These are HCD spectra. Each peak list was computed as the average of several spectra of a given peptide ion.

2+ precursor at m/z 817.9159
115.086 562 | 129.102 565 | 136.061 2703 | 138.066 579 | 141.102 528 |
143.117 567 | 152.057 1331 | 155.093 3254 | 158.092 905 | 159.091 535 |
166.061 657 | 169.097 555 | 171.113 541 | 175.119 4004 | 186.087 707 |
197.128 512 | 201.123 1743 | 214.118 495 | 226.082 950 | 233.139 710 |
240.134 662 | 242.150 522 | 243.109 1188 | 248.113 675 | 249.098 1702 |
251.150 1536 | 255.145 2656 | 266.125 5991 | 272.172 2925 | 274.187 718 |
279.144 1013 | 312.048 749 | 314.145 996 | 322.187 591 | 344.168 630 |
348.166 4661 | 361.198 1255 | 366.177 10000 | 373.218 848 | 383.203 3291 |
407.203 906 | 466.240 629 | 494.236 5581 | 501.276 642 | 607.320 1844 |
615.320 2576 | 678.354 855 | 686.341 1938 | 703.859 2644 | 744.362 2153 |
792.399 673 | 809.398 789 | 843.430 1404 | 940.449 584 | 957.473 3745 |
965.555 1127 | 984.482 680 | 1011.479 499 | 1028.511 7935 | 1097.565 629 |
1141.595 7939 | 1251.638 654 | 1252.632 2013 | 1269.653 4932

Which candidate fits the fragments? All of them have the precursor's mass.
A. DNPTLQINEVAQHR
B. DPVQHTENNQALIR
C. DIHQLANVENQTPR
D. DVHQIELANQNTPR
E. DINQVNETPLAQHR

C, which is DIHQLANVENQTPR. Tally of matched b and y ions: 1 for A, 1 for B, 17 for C, 4 for D and 3 for E.

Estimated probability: 0.99
Interpreted peaks: {"366.177": "b3", "1141.595": "y10", "1028.511": "y9", "266.125": "internal HQ", "494.236": "b4", "1269.653": "y11", "348.166": "b3-H2O", "175.119": "y1", "957.473": "y8", "272.172": "y2", "255.145": "y2-NH3", "703.859": "y12++", "615.320": "y5", "744.362": "y6", "1252.632": "y11-NH3", "607.320": "b5", "201.123": "a2", "251.150": "internal IH", "843.430": "y7", "243.109": "internal NQ", "158.092": "y1-NH3", "678.354": "b6", "373.218": "y3", "809.398": "precursor-NH3++", "186.087": "internal AN", "792.399": "b7", "1251.638": "y11-H2O", "501.276": "y4", "466.240": "a4", "940.449": "y8-NH3", "242.150": "internal QL", "1011.479": "y9-NH3", "214.118": "internal NV"}